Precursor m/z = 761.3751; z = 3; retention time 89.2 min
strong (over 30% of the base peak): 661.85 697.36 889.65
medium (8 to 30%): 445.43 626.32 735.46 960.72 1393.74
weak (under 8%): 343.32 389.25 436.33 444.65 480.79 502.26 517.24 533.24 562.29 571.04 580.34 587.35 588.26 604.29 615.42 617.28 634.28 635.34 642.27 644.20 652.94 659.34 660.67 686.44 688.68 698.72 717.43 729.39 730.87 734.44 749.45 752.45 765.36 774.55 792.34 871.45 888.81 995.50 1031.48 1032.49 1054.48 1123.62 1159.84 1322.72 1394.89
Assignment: [TMT6plex]-GGEMMPYQQAAPGTTSSALR
Certainty: near certain
Monoisotopic mass: 2281.1034 Da; Intensity explained: 85%; Bond coverage: 8 of 19; Source protein: V-type proton ATPase subunit a (PAPYR_10425, A0ABQ8U8U1); Protein positions: 164-183; Taxon: Paratrimastix pyriformis; Order taken from the database: G1-Y7, G13-T14, S16-R20
Ions assigned:
y5	533.24
y6	634.28
y8	792.34
y9	889.65
y10	960.72
y10²⁺	480.79
y11	1031.48
y12	1159.84
b7	995.50
b8	1123.62
b9²⁺	626.32
b10	1322.72
b10²⁺	661.85
b11	1393.74
b11²⁺	697.36
y9-H2O	871.45
b10-H2O²⁺	652.94
y9²⁺ or a3	445.43
y7 or b5	735.46
y6 M+1	635.34
y11 M+1	1032.49
b11 M+1	1394.89

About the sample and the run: The sample is from Paratrimastix pyriformis. Experimental condition: material: cells; tmt channels: differential centrifugation subcellular fractions (LOPIT). Protein digestion was performed with trypsin. Tandem mass spectra were obtained on Orbitrap Fusion by means of CID fragmentation. The fragment scans are low resolution (about ±0.5 m/z).